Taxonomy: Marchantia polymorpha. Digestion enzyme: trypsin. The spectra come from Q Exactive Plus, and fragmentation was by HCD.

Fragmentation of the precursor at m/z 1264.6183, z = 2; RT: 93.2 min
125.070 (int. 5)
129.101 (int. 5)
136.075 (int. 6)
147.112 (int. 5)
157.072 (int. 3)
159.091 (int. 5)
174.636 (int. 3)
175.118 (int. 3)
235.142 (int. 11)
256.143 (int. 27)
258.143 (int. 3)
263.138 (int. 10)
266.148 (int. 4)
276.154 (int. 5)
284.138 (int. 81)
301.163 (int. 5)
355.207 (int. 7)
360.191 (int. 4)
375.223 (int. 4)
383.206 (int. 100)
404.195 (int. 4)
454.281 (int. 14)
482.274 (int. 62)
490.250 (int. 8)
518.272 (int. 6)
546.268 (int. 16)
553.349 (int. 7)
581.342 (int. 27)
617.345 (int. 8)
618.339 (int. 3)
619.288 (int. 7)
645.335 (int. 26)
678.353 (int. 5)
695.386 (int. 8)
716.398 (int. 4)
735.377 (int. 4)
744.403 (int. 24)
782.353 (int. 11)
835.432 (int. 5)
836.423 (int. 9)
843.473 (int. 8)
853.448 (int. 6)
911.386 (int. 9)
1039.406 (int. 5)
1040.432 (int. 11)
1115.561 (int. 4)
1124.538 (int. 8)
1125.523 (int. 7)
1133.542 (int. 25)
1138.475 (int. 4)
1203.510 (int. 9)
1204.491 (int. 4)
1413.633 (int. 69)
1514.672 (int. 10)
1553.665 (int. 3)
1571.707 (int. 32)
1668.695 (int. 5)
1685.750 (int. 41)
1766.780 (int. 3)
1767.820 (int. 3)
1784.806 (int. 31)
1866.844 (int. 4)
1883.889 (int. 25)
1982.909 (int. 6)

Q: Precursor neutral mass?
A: 2527.222 Da, where the mass equals 2 times (m/z − 1.00728).

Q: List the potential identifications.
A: YVPWVVVNGTPLYEEYEDVEK - 0.99

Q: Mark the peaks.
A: {"y1-H2O": 129.101, "Y immonium": 136.075, "y1": 147.112, "W immonium": 159.091, "a2": 235.142, "internal-PW-CO": 256.143, "y2-H2O": 258.143, "b2": 263.138, "y2": 276.154, "internal-PW": 284.138, "b3": 360.191, "y3": 375.223, "internal-VPW": 383.206, "internal-VPWV": 482.274, "y4": 490.250, "a4": 518.272, "b4": 546.268, "internal-PWVVV": 581.342, "a5": 617.345, "y5": 619.288, "b5": 645.335, "internal-PWVVVN": 695.386, "b6": 744.403, "y6": 782.353, "b7": 843.473, "y7": 911.386, "y8": 1040.432, "y19-H2O²⁺": 1124.538, "y19²⁺": 1133.542, "y9": 1203.510, "y11": 1413.633, "y12": 1514.672, "y13": 1571.707, "y14-NH3": 1668.695, "y14": 1685.750, "y15-H2O": 1766.780, "y15": 1784.806, "y16-NH3": 1866.844, "y16": 1883.889}

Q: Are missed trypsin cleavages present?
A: No.

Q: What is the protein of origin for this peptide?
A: Gamma-interferon-inducible lysosomal thiol reductase (AXG93_4139s1100, A0A176VQE1), residues 176 to 196.

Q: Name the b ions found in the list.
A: b2, b3, b4, b5, b6 and b7.

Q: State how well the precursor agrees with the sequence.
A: The calculated m/z is 1264.6152, so the error is +2.4 ppm.